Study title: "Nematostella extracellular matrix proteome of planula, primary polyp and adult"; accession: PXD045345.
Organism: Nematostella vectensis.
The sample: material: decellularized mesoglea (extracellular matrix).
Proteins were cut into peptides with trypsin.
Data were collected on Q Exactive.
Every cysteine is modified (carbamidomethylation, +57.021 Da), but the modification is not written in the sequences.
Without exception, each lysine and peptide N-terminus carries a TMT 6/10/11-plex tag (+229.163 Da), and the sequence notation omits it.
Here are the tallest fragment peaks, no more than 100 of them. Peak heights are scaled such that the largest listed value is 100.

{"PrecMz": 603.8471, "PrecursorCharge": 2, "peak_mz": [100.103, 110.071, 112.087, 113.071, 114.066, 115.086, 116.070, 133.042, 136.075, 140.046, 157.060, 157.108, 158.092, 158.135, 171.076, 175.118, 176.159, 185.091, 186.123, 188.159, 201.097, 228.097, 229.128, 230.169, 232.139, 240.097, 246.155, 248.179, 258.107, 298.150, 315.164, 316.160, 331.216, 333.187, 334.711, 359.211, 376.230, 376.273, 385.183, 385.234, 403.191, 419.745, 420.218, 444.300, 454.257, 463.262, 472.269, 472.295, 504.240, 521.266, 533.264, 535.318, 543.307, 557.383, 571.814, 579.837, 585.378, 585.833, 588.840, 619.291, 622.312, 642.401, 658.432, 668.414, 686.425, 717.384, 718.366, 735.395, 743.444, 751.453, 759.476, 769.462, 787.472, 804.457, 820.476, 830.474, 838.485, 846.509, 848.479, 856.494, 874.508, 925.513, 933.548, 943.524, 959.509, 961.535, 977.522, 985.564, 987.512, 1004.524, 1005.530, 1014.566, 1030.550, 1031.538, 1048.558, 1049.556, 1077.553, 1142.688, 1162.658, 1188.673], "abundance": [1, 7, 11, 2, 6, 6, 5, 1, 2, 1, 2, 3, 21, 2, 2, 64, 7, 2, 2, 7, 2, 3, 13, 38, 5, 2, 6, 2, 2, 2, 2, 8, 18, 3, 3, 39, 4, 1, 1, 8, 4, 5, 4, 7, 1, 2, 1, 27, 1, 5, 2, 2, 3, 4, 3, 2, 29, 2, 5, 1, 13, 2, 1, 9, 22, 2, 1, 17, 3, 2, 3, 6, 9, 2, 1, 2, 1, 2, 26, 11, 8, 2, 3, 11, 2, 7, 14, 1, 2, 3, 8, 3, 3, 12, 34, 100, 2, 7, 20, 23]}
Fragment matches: {"175.118": "y1", "246.155": "y2", "333.187": "y3", "420.218": "y4", "521.266": "y5", "622.312": "y6", "735.395": "y7", "848.479": "y8", "359.211": "b1", "472.295": "b2", "585.378": "b3", "686.425": "b4", "787.472": "b5", "874.508": "b6", "961.535": "b7", "157.108": "y1-18", "158.092": "y1-17", "229.128": "y2-17", "316.160": "y3-17", "403.191": "y4-17", "504.240": "y5-17", "717.384": "y7-18", "718.366": "y7-17", "830.474": "y8-18", "668.414": "b4-18", "769.462": "b5-18", "856.494": "b6-18", "943.524": "b7-18", "1014.566": "b8-18", "331.216": "a1", "444.300": "a2", "557.383": "a3", "658.432": "a4", "759.476": "a5", "846.509": "a6", "112.087": "imm R-17", "230.169": "whole tag"}
Proposed peptides:
- ELLTTSSAR	0.99
Modifications: only the fixed ones | Chemical formula: C48[13C]4H92N13[15N]O18 | Precursor error: -1.8 ppm | Matched intensity: 55%